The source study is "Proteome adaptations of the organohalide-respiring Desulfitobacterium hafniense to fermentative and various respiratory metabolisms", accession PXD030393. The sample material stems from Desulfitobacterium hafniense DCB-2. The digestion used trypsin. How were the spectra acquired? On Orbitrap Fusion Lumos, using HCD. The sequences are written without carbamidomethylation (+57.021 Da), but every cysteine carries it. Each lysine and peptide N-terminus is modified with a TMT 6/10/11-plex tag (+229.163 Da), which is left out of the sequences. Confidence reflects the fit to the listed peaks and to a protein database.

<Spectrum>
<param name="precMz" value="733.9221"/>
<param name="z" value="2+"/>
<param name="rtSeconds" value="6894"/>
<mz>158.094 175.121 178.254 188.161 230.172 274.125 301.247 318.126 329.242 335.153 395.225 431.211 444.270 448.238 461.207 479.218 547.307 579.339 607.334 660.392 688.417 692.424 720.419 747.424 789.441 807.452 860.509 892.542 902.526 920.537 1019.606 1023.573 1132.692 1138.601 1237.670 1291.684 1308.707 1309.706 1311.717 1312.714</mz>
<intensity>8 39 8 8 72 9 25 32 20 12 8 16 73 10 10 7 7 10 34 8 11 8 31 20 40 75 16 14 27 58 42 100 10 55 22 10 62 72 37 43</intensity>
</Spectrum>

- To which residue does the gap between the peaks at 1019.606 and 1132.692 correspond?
  Peak-to-peak difference 113.086; matches leucine or isoleucine (L/I), residue mass 113.084.

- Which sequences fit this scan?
  VDYLSLVLCR (0.99)

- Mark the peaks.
  158.094	y1-NH3
175.121	y1
230.172	cleaved tag
274.125	int(LC)
301.247	a1
318.126	y2-NH3
329.242	b1
335.153	y2
431.211	y3-NH3
444.270	b2
448.238	y3
479.218	int(DYLS)
547.307	y4
579.339	a3
607.334	b3
660.392	y5
692.424	a4
720.419	b4
747.424	y6
789.441	b5-H2O
807.452	b5
860.509	y7
892.542	a6
902.526	b6-H2O
920.537	b6
1019.606	b7
1023.573	y8
1132.692	b8
1138.601	y9

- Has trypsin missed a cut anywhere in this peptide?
  None were missed.